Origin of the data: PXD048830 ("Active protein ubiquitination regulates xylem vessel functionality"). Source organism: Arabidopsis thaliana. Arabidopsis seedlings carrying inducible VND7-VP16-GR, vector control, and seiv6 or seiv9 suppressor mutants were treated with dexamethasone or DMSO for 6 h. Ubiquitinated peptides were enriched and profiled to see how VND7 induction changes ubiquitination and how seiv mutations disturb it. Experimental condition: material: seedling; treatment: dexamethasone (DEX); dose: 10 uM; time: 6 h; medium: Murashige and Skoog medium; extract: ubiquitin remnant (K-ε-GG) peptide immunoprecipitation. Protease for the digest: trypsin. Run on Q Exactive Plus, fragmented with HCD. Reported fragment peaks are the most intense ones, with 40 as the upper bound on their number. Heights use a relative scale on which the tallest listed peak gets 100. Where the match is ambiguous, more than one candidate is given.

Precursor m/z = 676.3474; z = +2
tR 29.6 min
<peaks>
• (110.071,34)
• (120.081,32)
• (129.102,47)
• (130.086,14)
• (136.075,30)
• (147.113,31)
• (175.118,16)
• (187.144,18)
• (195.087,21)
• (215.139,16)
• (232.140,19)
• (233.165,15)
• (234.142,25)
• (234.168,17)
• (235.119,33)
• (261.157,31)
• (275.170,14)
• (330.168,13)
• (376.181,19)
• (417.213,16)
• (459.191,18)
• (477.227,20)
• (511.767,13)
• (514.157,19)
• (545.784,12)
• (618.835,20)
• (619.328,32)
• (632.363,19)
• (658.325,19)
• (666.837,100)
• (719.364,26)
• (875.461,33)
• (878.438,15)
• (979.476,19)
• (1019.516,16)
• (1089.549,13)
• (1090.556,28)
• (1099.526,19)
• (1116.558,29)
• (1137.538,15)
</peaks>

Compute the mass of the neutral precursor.
1350.680 Da, the result of (m/z minus 1.00728) times 2.

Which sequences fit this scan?
LTDFGVK(+114.04)GADSK (prob. 99%)

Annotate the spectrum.
120.081 imm F
129.102 y1-18
130.086 y1-17
147.113 y1
187.144 a2
215.139 b2
234.142 y2
330.168 b3
477.227 b4
511.767 y9(2+)
719.364 y6
875.461 b7
1137.538 y10

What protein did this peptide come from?
Monodehydroascorbate reductase 1, peroxisomal (MDAR1, Q9LFA3), residues 129 to 140; the same sequence is also encoded elsewhere (other genes: 1).

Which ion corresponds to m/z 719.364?
m/z 719.364 is assigned as y6, that is, the last 6 residues (KGADSK), charge 1+.